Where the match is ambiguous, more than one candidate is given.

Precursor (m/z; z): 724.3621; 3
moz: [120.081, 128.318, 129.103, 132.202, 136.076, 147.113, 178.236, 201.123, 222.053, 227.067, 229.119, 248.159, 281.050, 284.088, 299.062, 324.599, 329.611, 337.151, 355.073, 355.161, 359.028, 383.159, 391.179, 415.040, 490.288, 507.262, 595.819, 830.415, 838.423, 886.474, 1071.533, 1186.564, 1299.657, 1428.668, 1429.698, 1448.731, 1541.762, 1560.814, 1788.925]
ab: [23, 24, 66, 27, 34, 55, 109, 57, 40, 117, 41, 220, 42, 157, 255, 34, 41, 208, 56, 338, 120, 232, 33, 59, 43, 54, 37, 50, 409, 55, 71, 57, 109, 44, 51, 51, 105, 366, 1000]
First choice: EN[Ammonia-loss]GVLDIEETVRDVELETK
How sure: toss-up, 40%
Alternative assignments: other (toss-up, 60%)
Assignments: [(129.103, "y1-H2O+"), (147.113, "y1+"), (201.123, "TV internal"), (227.067, "b2+"), (229.119, "LD internal"), (248.159, "y2+"), (284.088, "b3+"), (355.161, "a4+"), (383.159, "b4+"), (490.288, "y4+"), (838.423, "y14++"), (1560.814, "y13+"), (1788.925, "y15+")]

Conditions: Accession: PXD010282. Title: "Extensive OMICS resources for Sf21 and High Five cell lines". The study's record names Spodoptera frugiperda and Trichoplusia ni. Recorded for this sample: strain: High Five; material: cells; extract: tryptic peptides, high pH reversed-phase prefractionated; method: MaxQuant Andromeda peak list, HCD FTMS. The digest was prepared with trypsin. Fragment peaks have been charge-reduced to 1+ wherever their charge could be determined.